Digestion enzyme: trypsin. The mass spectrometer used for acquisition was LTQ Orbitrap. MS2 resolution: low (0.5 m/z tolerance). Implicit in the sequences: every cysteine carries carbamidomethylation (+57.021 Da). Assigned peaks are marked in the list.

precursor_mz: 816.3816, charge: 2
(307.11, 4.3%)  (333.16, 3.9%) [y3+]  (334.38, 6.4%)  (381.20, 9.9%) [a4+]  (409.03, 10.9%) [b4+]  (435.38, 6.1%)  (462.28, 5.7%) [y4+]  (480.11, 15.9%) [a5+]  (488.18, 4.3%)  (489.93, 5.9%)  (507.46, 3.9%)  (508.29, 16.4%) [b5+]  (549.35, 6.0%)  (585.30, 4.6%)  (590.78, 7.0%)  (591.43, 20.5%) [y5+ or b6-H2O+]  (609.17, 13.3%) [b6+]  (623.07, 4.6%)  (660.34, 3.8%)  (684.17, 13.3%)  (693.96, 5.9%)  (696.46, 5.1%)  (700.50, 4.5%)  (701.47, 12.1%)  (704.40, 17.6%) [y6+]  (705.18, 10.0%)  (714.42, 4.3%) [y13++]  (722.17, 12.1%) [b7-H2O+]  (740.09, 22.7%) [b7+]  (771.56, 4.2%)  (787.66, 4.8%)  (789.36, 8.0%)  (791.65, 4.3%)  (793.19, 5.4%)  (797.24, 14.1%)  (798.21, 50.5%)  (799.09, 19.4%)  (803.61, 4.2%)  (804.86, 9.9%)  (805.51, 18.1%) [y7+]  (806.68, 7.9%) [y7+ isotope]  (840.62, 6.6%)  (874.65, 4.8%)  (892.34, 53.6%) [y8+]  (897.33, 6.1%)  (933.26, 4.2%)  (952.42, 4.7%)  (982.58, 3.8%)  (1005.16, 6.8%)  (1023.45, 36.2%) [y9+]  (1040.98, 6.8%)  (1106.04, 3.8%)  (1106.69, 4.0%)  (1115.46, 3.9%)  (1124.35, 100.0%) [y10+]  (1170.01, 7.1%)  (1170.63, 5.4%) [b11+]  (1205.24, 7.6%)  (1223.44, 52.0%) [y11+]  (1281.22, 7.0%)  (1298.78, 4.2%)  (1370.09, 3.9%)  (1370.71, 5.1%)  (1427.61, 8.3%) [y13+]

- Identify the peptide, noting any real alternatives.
  GFGFVTMSTIEEADK
Reliability: secure

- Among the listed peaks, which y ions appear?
  y3, y4, y6, y7, y8, y9, y10, y11 and y13.

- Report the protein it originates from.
  Nucleic acid-binding protein (OJ1150_A11.19-2, A0A8J8XUS7), residues 169 to 183.

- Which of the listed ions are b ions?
  b4, b5, b6, b7 and b11.

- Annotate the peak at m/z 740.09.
  Identity of m/z 740.09: b7+ - the first 7 residues (GFGFVTM), charge 1+.